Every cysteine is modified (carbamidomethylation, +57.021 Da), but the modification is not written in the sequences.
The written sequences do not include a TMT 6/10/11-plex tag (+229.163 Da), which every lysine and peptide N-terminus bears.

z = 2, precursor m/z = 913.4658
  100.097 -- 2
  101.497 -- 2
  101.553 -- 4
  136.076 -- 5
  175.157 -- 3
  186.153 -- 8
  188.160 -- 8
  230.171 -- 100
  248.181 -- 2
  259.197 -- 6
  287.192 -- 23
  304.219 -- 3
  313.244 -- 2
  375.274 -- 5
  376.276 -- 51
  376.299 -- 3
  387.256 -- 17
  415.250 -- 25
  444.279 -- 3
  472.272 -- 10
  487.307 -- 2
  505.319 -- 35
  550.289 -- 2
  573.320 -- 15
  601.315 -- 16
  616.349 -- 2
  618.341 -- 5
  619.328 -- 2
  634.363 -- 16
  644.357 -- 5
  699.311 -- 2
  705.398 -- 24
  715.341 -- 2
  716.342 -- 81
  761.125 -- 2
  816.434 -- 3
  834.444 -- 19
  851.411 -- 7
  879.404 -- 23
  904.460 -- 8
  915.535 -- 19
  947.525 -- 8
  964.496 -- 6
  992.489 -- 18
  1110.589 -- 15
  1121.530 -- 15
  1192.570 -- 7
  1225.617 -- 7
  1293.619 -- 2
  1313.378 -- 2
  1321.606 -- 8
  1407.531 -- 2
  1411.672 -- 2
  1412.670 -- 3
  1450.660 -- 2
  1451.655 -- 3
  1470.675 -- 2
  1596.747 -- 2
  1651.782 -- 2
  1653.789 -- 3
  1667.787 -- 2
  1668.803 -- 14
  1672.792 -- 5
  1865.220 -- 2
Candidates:
1) GQGEDYIEAEEK (0.99)
Modifications: only the fixed ones
Chemical formula: C73[13C]8H126N16[15N]2O29
Calculated monoisotopic mass: 1824.9147 Da
Explained intensity: 84%
Backbone bonds with an ion: 11 of 11
From protein: Nesprin-2 (Syne2, Q6ZWQ0)
Residues whose order the peaks leave open: none
Marked peaks:
136.08,imm Y
230.17,cleaved tag
259.20,a1
287.19,b1
376.28,y1
387.26,a2
415.25,b2
444.28,a3
472.27,b3
487.31,y2-18
505.32,y2
573.32,a4
601.32,b4
616.35,y3-18
634.36,y3
699.31,b5-17
705.40,y4
716.34,b5
816.43,y5-18
834.44,y5
851.41,a6
879.40,b6
904.46,p-18^2
947.53,y6
964.50,a7
992.49,b7
1110.59,y7
1121.53,b8
1192.57,b9
1225.62,y8
1293.62,a10
1321.61,b10
1411.67,y10
1412.67,y10 13C
1450.66,b11
1451.66,b11 13C

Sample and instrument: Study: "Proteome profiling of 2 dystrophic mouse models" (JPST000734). The sample was sourced from Mus musculus. Sample conditions: strain: C57BL/6 background; material: tibialis anterior muscle; health: mixed: healthy and Duchenne muscular dystrophy models; multiplexed genotypes: wild type, mdx, mdx52 (3 mice each); fraction: IEF fraction 14. Digestion of the proteins employed trypsin. Instrument: Q Exactive (fragmentation by HCD).